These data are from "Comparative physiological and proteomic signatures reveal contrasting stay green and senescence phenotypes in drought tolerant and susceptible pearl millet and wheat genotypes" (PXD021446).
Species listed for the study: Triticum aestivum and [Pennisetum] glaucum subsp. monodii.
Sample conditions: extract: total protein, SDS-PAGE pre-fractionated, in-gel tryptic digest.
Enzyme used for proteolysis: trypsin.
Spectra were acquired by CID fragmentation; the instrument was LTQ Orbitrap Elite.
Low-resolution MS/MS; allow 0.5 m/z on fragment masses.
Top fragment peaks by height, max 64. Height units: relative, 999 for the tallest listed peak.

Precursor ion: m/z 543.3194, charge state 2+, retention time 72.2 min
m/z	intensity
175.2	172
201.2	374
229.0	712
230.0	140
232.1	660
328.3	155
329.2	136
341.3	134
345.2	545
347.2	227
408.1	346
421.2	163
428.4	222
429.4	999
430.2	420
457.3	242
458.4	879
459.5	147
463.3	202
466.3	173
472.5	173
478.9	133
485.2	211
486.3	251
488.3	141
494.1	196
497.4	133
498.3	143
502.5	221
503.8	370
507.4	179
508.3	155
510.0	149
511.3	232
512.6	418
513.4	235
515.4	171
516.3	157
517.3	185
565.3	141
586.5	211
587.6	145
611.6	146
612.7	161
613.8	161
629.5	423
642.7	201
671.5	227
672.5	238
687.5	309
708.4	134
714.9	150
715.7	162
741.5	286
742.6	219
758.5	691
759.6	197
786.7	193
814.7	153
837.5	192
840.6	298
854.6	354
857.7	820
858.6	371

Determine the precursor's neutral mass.
The calculation (m/z − 1.00728) × 2 returns 1084.624 Da.

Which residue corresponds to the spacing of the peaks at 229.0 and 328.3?
The spacing of 99.3 matches valine (V), whose residue mass is 99.1.

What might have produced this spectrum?
VEVEK(+43.01)IIGR
Reliability: very likely, 90%
Lower-ranked matches: none in contention

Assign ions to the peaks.
175.2 is y1, 232.1 is y2, 345.2 is y3, 458.4 is y4, 629.5 is y5, 758.5 is y6, 857.7 is y7, 429.4 is y7^2+, 229.0 is b2, 328.3 is b3, 457.3 is b4, 741.5 is b6, 854.6 is b7, 840.6 is y7-17, 837.5 is b7-17, 201.2 is a2, 459.5 is y4 iso1, 759.6 is y6 iso1, 858.6 is y7 iso1